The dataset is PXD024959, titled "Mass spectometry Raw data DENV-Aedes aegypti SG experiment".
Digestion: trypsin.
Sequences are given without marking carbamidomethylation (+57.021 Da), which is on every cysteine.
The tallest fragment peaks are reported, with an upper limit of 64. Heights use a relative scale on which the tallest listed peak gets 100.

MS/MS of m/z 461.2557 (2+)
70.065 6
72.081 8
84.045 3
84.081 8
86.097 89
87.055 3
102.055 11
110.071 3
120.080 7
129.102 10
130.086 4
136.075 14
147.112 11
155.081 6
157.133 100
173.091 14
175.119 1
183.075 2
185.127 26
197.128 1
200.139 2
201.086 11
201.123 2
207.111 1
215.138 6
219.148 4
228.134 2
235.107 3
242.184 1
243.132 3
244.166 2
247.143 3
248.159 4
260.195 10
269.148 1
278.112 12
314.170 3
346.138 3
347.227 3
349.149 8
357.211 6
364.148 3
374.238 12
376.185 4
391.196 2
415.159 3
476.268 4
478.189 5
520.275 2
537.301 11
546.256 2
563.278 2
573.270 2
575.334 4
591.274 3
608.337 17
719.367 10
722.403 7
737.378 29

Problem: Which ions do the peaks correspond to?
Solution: a2 157.133, immonium L/I 86.097, y6 737.378, b2 185.127, y5 608.337, int(EA-28) 173.091, immonium Y 136.075, y3 374.238, int(YN) 278.112, int(EA) 201.086, y1 147.112, immonium E 102.055, y4 537.301, y2 260.195, y1-18 129.102, y6-18 719.367, int(AYN) 349.149, immonium K-17 84.081, y3-17 357.211, int(LE-28) 215.138, int(EAYN) 478.189, y1-17 130.086, int(AY) 235.107, int(EAY) 364.148, immonium N 87.055, int(EAY-18) 346.138, int(LE) 243.132, immonium E-18 84.045, b3 314.170, y4-17 520.275, int(NL-28) 200.139, int(NL) 228.134, int(EA-18) 183.075, int(YNL) 391.196, y2-18 242.184, int(AY-28) 207.111

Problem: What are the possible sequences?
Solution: ALEAYNLK (firm)

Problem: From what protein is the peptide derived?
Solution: Large ribosomal subunit protein eL14 (AaeL_AAEL011447, Q16Q18, Aedes aegypti), residues 127 to 134; number of other genes with the same peptide: 1.

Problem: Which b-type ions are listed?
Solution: b2 and b3.